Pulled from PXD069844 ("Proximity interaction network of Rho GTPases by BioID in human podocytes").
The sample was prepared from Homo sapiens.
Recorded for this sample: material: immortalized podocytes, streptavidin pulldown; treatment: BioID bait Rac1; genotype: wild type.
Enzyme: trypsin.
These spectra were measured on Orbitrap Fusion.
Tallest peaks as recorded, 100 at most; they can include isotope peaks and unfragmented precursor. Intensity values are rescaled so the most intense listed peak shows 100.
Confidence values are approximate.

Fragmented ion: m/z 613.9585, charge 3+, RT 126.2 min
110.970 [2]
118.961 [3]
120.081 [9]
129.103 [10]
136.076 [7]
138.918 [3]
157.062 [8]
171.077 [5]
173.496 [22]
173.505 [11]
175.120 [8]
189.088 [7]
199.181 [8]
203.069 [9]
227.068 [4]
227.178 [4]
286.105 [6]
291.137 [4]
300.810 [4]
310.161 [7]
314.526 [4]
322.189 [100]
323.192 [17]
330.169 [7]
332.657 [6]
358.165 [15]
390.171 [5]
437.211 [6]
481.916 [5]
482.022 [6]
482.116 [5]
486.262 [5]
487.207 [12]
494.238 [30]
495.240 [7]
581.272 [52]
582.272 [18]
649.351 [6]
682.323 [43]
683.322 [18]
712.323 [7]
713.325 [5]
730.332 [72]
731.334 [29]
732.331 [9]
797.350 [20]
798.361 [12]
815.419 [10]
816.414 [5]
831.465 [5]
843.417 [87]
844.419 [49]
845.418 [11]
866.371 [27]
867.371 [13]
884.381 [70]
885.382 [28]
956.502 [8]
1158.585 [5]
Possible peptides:
  [Formyl]-TDLEKDIISDTSGDFR | strong
Formula: C77H122N20O32 | Calculated mass: 1838.8534 Da | Precursor mass error: +0.1 ppm | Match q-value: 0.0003 | Observed mass: 1838.854 Da
What each peak is:
120.081 immonium F
171.077 int(TS-H2O)
175.120 y1
189.088 int(TS)
199.181 int(II-CO)
203.069 int(SD)
227.068 b2-H2O
227.178 int(II)
291.137 y5 2+
322.189 y2
323.192 y2 iso1
330.169 a3
332.657 y6-H2O 2+
358.165 b3
390.171 y7-H2O 2+
437.211 y3
486.262 int(DLEK)
487.207 b4
494.238 y4
495.240 y4 iso1
581.272 y5
582.272 y5 iso1
682.323 y6
683.322 y6 iso1
712.323 b6-H2O
713.325 b6-H2O iso1
730.332 b6
731.334 b6 iso1
732.331 b6 iso2
797.350 y7
815.419 a7
843.417 b7
844.419 b7 iso1
845.418 b7 iso2
866.371 y8-H2O
867.371 y8-H2O iso1
884.381 y8
885.382 y8 iso1
956.502 b8